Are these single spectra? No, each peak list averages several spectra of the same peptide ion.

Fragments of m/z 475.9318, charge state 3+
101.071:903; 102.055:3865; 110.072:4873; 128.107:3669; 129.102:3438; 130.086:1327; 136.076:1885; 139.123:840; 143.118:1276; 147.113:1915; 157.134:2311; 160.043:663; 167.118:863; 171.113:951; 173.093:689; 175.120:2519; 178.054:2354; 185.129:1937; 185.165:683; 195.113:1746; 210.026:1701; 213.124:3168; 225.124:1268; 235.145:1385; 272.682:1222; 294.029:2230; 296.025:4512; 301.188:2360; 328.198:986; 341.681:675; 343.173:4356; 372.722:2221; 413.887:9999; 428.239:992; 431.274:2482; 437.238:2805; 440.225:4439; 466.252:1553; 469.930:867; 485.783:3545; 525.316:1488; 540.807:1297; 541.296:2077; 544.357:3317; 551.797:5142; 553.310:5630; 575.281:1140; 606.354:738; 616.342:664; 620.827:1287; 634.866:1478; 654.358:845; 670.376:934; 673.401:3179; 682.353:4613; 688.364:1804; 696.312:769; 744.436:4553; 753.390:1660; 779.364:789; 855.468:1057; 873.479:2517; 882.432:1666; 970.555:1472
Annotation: 147.113 = y1 +K, 431.274 = y3 +QR, 544.357 = y4 +I, 272.682 = y4^2, 673.401 = y5 +E, 744.436 = y6 +A, 372.722 = y6^2, 873.479 = y7 +E, 343.173 = b3 +RGE, 440.225 = b4 +P, 553.310 = b5 +L, 682.353 = b6 +E, 341.681 = b6^2, 753.390 = b7 +A, 882.432 = b8 +E, 129.102 = y1-H2O, 130.086 = y1-NH3, 328.198 = y5-H2O^2, 855.468 = y7-H2O, 428.239 = y7-H2O^2, 525.316 = a5, 654.358 = a6, 469.930 = p-H2O^3, 101.071 = imm Q, 102.055 = imm E
Call: RGEPLEAEIQRK (secure)
Elemental formula: C60H104N20O20
Calculated mass: 1424.7736 Da
Explained intensity: 43%
Order taken from the database: R1-E3, Q10-R11

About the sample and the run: Sampled organism(s): Escherichia coli. The fragments were produced by HCD.